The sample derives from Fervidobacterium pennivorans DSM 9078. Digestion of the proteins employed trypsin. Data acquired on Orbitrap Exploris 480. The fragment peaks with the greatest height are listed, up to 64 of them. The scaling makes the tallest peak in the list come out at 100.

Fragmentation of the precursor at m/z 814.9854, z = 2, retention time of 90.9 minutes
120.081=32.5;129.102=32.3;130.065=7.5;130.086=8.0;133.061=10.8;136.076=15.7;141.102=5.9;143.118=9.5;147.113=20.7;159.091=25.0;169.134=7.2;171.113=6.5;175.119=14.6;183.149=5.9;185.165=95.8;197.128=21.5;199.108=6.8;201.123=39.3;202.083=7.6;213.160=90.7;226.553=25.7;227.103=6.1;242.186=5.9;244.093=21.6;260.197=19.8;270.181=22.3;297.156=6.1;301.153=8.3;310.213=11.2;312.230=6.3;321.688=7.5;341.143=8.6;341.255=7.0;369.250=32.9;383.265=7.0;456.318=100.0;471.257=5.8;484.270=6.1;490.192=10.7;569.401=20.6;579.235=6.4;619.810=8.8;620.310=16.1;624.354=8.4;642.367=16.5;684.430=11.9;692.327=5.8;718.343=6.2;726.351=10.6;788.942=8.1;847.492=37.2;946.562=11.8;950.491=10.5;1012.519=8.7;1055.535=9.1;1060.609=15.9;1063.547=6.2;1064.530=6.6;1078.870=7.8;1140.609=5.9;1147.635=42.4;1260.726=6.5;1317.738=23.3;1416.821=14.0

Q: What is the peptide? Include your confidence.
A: VIVGISNVYDIPVIK
Chance of being right: 99%

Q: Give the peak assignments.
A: 129.102 -> y1-H2O; 130.086 -> y1-NH3; 136.076 -> imm(Y); 143.118 -> internal GI-CO; 147.113 -> y1; 169.134 -> internal PV-CO; 171.113 -> internal GI; 185.165 -> a2; 197.128 -> internal PV; 201.123 -> internal IS; 202.083 -> internal SN; 213.160 -> b2; 242.186 -> y2-H2O; 260.197 -> y2; 270.181 -> internal IVG; 301.153 -> internal SNV; 310.213 -> internal IPV; 312.230 -> b3; 341.255 -> y3-H2O; 369.250 -> b4; 383.265 -> internal IVGI; 456.318 -> y4; 569.401 -> y5; 684.430 -> y6; 847.492 -> y7; 946.562 -> y8; 1060.609 -> y9; 1147.635 -> y10; 1260.726 -> y11; 1317.738 -> y12; 1416.821 -> y13

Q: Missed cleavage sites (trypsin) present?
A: Count: 0.

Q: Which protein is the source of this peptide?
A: Type II secretory pathway, ATPase PulE/Tfp pilus assembly pathway, ATPase PilB (Ferpe_0377, H9UAH4), residues 94 to 108.